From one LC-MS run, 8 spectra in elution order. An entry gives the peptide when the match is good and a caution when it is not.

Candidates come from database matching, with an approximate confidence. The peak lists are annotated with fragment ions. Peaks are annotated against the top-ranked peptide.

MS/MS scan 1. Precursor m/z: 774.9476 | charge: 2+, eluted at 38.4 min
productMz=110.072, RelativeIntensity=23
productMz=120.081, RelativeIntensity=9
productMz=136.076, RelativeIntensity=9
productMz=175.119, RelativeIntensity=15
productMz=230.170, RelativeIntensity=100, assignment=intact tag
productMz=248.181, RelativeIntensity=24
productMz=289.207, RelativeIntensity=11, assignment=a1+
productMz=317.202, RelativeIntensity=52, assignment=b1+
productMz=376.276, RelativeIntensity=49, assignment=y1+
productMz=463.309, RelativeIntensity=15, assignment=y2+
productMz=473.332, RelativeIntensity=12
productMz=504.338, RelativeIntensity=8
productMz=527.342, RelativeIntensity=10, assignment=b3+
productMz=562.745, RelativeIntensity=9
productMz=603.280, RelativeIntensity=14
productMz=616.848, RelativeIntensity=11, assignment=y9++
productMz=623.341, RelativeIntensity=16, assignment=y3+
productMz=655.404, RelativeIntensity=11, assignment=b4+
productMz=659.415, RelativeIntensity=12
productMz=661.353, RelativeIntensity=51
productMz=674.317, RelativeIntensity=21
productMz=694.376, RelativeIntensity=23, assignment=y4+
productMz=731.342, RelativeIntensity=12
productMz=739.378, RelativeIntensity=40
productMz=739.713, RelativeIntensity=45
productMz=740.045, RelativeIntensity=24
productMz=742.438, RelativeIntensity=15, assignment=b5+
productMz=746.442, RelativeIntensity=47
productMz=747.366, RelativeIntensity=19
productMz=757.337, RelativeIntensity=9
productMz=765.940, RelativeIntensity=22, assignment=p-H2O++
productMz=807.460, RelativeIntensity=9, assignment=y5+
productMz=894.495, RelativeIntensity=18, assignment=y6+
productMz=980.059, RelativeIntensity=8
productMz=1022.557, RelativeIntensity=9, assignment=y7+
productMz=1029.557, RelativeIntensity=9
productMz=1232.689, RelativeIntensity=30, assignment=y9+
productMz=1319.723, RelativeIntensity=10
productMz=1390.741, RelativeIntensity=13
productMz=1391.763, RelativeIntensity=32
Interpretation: [TMT6plex]-SPLQSLAC[Carbamidomethyl]SK[TMT6plex], almost certain, 99%
Mods: a TMT 6/10/11-plex tag on the N-terminus, carbamidomethylation on C8 and a TMT 6/10/11-plex tag on K10
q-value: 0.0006
Protein match: Tensin 1 (Tns1, A0A8I6A656)
Protein's organism: Rattus norvegicus
Observed mass: 1547.881 Da
Stretches of unproven order: P2-L3

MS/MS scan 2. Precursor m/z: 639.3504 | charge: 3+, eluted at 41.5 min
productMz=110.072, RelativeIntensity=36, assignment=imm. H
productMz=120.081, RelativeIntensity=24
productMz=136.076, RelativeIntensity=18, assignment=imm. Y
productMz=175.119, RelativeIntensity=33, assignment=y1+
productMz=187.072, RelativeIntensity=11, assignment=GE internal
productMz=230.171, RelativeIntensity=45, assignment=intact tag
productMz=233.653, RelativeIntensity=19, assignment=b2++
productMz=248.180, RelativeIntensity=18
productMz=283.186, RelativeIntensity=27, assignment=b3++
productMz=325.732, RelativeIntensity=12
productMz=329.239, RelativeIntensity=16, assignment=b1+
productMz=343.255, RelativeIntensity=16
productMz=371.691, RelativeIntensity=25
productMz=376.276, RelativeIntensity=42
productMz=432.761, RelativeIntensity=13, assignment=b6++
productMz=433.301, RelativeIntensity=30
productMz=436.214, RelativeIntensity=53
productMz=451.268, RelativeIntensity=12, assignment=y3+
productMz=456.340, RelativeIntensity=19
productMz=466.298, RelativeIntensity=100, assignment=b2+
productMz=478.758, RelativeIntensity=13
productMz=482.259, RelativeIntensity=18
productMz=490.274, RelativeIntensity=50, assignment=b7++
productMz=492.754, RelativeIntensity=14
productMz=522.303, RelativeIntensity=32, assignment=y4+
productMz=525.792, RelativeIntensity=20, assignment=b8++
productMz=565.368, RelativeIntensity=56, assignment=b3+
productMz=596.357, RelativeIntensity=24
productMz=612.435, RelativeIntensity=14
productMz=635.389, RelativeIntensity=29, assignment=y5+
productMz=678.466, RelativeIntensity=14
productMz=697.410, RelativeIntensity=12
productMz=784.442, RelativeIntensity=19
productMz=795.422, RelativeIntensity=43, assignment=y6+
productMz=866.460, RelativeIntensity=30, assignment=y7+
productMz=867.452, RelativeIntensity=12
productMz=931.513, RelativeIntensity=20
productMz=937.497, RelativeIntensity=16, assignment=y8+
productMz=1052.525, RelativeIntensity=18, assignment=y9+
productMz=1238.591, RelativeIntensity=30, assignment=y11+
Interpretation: [TMT6plex]-VHVIGEDAAC[Carbamidomethyl]IAYIR, almost certain, 99%
Mods: a TMT 6/10/11-plex tag on the N-terminus and carbamidomethylation on C10
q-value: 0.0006
Observed mass: 1915.029 Da
Stretches of unproven order: G5-E6, Y13-I14

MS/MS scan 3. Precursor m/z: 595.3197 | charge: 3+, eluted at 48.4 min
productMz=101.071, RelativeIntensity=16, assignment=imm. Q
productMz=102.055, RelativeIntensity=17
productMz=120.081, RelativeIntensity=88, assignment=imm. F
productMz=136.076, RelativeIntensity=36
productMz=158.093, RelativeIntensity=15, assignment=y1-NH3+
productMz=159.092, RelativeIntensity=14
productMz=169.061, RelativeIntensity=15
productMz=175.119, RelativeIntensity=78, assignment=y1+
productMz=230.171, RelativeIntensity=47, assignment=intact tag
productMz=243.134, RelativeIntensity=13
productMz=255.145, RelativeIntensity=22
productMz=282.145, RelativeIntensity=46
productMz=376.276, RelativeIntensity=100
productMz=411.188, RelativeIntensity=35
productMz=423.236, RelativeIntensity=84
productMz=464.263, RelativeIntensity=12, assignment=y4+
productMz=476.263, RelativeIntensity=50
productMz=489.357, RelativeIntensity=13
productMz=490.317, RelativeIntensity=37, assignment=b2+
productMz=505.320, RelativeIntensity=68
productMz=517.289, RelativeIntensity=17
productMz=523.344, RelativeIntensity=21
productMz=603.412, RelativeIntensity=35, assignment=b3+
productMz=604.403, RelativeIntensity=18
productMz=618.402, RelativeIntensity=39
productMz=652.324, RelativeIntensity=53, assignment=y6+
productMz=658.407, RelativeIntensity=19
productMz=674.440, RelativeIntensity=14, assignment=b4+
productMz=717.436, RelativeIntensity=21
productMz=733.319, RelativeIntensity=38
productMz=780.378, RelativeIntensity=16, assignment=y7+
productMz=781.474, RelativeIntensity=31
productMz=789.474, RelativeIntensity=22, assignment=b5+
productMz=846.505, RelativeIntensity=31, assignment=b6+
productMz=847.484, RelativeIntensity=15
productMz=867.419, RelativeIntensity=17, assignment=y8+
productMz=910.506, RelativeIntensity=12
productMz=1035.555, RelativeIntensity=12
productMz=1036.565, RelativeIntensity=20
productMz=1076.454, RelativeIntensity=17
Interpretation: [TMT6plex]-FILADGASQGMAAFR, almost certain, 99%
Mods: a TMT 6/10/11-plex tag on the N-terminus
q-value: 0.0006
Observed mass: 1782.937 Da
Stretches of unproven order: F1-I2, G10-M11, A12-F14

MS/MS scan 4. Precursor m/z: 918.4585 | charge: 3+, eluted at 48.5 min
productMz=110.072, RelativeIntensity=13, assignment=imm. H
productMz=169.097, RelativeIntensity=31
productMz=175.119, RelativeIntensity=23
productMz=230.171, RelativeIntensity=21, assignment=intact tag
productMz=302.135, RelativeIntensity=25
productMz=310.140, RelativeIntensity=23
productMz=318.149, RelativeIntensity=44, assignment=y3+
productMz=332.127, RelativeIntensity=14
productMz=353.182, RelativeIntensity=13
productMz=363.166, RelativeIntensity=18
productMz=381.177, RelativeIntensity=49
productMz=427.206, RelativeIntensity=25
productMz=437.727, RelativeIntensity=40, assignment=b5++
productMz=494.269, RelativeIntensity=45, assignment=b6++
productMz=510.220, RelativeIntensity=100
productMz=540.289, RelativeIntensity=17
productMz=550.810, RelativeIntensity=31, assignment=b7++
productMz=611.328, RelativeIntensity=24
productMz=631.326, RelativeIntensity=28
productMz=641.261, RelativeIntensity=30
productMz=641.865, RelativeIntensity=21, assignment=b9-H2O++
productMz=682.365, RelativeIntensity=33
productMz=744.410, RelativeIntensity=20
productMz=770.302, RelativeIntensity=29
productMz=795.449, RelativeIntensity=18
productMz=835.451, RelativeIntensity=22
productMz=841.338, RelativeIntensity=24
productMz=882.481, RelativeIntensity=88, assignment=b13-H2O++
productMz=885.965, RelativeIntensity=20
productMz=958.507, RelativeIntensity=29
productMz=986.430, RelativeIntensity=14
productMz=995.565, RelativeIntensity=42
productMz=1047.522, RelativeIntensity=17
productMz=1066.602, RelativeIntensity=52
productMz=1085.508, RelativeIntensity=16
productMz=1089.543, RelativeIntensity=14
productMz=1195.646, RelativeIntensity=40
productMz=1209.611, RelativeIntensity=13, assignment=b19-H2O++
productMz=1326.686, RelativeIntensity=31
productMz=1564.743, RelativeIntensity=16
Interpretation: [TMT6plex]-FLSHC[Carbamidomethyl]LLVTLAC[Carbamidomethyl]HHPGDFTPAM, about even, 60%; else none of these, about even, 40%
Observed mass: 2752.354 Da

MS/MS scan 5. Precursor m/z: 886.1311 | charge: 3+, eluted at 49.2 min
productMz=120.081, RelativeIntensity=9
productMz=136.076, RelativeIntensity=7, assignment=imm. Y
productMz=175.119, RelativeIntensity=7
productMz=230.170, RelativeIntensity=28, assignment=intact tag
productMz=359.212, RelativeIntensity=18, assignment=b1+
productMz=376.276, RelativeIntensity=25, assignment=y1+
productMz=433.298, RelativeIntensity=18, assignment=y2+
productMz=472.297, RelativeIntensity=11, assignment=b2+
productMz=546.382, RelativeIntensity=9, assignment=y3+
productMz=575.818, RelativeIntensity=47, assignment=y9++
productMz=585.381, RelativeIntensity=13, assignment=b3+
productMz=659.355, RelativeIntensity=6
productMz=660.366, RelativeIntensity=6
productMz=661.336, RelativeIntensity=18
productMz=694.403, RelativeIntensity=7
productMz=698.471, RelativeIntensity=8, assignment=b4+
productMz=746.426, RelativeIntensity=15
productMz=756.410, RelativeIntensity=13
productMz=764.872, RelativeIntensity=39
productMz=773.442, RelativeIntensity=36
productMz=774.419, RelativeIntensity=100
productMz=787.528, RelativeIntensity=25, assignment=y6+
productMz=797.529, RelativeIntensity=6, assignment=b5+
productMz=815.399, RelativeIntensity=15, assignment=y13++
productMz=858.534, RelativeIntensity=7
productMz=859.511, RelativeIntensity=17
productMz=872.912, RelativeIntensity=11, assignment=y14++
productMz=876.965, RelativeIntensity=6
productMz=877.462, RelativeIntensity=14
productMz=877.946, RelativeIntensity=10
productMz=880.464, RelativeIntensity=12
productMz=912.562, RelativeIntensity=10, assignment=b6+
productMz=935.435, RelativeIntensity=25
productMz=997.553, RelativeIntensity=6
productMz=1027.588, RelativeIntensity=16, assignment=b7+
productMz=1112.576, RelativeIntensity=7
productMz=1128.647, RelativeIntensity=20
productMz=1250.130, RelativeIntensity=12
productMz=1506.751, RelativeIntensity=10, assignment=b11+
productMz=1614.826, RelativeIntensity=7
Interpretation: [TMT6plex]-EIILVDDYSNDPEDGALLGK[TMT6plex] with a sodium ion in place of a proton (+21.982 Da); the site is not settled, highly likely, 90%
Protein match: Polypeptide N-acetylgalactosaminyltransferase (Galnt2, D3ZFD2)
Protein's organism: Rattus norvegicus
Observed mass: 2655.371 Da

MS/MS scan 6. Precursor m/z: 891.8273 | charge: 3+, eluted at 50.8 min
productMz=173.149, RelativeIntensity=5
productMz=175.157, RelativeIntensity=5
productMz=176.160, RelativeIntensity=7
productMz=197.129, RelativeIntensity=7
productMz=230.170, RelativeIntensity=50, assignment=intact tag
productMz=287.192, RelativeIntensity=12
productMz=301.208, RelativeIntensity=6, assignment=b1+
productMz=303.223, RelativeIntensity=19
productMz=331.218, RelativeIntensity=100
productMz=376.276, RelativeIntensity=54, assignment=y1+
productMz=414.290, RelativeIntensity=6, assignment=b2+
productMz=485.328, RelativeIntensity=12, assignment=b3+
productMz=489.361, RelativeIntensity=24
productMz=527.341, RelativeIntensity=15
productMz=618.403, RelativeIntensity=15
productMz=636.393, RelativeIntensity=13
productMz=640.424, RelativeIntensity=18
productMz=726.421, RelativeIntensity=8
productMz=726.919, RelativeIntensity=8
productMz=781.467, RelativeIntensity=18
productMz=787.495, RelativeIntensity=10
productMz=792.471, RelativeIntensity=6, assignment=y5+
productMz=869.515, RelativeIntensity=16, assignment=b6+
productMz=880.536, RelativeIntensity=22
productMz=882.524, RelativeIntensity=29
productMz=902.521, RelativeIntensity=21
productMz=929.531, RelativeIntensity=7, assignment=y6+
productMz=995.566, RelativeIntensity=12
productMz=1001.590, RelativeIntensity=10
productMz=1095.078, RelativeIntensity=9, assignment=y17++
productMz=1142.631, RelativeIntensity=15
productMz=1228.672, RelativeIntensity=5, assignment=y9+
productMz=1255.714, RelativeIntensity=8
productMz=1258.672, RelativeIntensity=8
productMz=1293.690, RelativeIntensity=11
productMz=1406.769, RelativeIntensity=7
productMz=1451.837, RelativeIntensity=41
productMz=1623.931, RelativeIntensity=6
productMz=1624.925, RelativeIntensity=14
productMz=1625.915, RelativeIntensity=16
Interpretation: [TMT6plex]-ALAPTWEQLALGLEHSETVK[TMT6plex], carrying a sodium ion in place of a proton (+21.982 Da) at an undetermined site, about even, 40%; else none of these, about even, 60%
Observed mass: 2672.460 Da

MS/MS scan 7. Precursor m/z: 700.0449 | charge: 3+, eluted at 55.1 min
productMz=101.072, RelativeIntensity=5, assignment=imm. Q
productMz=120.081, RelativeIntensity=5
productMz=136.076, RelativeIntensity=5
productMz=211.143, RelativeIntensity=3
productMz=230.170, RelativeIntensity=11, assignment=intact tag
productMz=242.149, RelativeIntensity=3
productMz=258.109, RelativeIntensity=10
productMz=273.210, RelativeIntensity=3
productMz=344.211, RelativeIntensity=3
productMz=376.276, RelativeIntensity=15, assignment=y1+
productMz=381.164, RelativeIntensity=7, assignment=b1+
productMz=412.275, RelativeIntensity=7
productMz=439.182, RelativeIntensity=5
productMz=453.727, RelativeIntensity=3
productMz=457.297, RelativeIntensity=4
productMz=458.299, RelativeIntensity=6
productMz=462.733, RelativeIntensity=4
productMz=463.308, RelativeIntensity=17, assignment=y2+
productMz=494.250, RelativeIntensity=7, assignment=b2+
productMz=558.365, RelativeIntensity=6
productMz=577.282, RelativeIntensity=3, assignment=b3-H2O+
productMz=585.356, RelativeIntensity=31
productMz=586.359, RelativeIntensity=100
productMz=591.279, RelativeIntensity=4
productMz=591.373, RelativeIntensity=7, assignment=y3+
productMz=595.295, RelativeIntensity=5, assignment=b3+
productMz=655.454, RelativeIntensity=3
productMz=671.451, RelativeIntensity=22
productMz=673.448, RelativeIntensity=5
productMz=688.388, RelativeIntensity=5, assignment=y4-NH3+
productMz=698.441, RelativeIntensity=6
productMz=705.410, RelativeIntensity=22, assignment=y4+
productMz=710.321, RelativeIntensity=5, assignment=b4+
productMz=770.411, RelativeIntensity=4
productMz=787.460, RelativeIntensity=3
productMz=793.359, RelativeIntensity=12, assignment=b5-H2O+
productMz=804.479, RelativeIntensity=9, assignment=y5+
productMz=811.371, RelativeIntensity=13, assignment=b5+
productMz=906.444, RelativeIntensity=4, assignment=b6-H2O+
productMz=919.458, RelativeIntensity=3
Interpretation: [TMT6plex]-C[Trioxidation]ITDTLQELVNQSK[TMT6plex], highly likely, 90%
Mods: a TMT 6/10/11-plex tag on the N-terminus, trioxidation on C1 and a TMT 6/10/11-plex tag on K14
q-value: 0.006
Protein match: Nuclear pore complex protein Nup155 (Nup155, P37199)
Protein's organism: Rattus norvegicus
Observed mass: 2097.113 Da
Stretches of unproven order: L6-L9

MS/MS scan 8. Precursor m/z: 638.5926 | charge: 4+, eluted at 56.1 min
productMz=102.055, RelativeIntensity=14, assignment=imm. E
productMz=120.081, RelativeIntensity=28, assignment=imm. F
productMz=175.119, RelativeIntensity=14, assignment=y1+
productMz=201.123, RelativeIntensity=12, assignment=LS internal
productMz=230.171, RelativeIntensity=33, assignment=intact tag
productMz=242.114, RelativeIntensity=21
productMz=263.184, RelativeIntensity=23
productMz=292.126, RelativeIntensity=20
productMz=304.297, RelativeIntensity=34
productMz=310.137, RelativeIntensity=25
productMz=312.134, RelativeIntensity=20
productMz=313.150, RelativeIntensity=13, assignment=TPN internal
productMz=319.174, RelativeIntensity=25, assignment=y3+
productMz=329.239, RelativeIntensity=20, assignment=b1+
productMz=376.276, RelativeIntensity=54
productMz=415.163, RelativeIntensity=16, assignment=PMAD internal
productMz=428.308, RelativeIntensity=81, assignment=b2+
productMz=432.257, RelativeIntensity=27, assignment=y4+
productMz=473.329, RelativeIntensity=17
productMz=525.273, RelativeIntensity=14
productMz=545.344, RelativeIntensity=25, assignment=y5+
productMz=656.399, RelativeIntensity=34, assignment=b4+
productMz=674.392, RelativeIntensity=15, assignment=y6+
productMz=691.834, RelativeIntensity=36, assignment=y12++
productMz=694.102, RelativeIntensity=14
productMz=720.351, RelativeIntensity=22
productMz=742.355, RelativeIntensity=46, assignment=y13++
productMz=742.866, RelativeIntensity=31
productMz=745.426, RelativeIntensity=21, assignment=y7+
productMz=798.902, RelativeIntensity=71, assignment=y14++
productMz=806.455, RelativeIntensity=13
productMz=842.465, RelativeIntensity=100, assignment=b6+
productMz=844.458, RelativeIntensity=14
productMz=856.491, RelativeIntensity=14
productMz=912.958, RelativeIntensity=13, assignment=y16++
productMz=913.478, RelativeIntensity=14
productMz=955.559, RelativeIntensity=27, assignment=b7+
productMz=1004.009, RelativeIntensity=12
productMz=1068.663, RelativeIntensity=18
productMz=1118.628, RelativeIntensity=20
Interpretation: [TMT6plex]-VVPMADIITPNQFEAELLSGR + a sodium ion in place of a proton (+21.982 Da) (site open), highly likely, 90%
Observed mass: 2550.341 Da

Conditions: The sample analysed here came from Rattus norvegicus. Experimental condition: material: adenohypophysis; multiplexed conditions: negative control and GnRH (gonadorelin) treated. Proteins were proteolysed with trypsin. The peptide ions were fragmented by HCD; the mass spectrometer was Q Exactive HF.